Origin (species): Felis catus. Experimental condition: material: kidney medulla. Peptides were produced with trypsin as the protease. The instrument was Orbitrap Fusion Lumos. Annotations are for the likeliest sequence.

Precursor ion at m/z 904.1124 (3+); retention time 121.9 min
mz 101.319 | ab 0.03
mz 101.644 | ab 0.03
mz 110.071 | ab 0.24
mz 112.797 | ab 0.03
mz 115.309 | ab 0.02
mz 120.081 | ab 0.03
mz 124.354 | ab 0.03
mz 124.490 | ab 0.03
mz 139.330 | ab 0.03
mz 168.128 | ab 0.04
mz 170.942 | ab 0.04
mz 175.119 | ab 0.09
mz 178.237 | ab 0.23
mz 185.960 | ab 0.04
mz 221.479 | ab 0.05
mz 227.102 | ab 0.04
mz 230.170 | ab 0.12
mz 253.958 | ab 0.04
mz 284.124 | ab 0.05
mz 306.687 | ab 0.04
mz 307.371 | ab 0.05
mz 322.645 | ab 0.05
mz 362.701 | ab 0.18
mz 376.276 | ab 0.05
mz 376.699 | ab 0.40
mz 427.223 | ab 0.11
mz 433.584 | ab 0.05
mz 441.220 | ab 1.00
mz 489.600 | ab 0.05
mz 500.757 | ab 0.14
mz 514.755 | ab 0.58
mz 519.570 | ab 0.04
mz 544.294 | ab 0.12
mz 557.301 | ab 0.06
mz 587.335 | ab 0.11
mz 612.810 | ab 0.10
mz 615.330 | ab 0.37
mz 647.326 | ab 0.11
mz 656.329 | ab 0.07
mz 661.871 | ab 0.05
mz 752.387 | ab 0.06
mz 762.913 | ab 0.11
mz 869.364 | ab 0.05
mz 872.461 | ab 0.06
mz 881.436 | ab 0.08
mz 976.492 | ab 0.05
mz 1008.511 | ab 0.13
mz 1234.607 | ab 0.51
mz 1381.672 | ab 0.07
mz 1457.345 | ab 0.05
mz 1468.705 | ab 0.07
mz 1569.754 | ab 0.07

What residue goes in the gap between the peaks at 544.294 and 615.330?
For a gap of 71.036, the match is alanine (A), with residue mass 71.037.

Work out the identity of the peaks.
175.119 y1 +R; 1008.511 y9; 1234.607 y11 +PE; 1381.672 y12 +F; 1468.705 y13 +S; 1569.754 y14 +T; 544.294 b3 +[TMT6plex]-EAN; 615.330 b4 +A; 752.387 b5 +H; 376.699 b5^2; 881.436 b6 +E; 441.220 b6^2; 514.755 b7^2 +F; 612.810 b9-18^2; 656.329 b10-18^2; 587.335 a4; 227.102 internal-PE; 284.124 internal-PEG; 110.071 Imm-H; 120.081 Imm-F; 230.170 cleaved tag

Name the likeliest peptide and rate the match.
1. [TMT6plex]-EANAHEFITSFPEGYNTIVGER	99%